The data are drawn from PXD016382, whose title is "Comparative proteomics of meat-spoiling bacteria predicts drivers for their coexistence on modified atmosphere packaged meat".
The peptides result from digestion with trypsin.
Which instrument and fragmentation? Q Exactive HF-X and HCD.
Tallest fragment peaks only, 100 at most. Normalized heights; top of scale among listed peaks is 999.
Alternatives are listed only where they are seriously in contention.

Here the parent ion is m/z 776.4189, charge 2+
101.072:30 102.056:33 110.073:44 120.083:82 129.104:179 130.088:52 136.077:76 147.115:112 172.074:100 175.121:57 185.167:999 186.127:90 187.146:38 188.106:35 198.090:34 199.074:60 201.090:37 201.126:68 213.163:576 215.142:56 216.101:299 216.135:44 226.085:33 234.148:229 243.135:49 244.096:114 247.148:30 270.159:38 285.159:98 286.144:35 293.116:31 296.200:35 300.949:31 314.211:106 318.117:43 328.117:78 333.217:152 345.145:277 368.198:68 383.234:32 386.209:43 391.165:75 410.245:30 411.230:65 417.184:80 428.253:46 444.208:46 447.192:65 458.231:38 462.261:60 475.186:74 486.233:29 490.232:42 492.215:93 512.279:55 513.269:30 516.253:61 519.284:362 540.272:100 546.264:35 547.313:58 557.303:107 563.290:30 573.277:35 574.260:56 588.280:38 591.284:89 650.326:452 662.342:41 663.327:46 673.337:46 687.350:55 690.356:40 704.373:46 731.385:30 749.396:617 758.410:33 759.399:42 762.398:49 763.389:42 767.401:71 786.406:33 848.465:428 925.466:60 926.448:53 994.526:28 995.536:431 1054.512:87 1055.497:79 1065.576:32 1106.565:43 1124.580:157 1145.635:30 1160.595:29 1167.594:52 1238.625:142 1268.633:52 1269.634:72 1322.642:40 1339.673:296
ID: LVTNEFVVMGEVSK - very high, 99%
Modified residues: none; Formula: C69H114N16O22S; Monoisotopic mass: 1550.8014 Da; Matched intensity: 73%; Cleavages seen: 12 of 13; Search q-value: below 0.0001; Observed mass: 1550.823 Da; Residues the ladder does not order: L1-V2
Fragment assignments:
- 102.056: imm E
- 120.083: imm F
- 129.104: y1-H2O
- 130.088: y1-NH3
- 147.115: y1
- 185.167: a2
- 188.106: internal TN-CO
- 198.090: internal TN-H2O
- 201.126: internal VT
- 213.163: b2
- 216.101: internal TN
- 216.135: y2-H2O
- 226.085: internal NE-H2O
- 234.148: y2
- 244.096: internal NE
- 247.148: internal FV
- 286.144: internal GEV
- 296.200: b3-H2O
- 314.211: b3
- 318.117: internal MGE
- 333.217: y3
- 345.145: internal TNE
- 391.165: internal NEF
- 410.245: b4-H2O
- 411.230: b4-NH3
- 417.184: internal VMGE
- 428.253: b4
- 462.261: y4
- 490.232: internal NEFV
- 492.215: internal TNEF
- 519.284: y5
- 540.272: b5-NH3
- 557.303: b5
- 650.326: y6
- 687.350: b6-NH3
- 704.373: b6
- 731.385: y7-H2O
- 749.396: y7
- 786.406: b7-NH3
- 848.465: y8
- 995.536: y9
- 1106.565: y10-H2O
- 1124.580: y10
- 1238.625: y11
- 1322.642: y12-NH3
- 1339.673: y12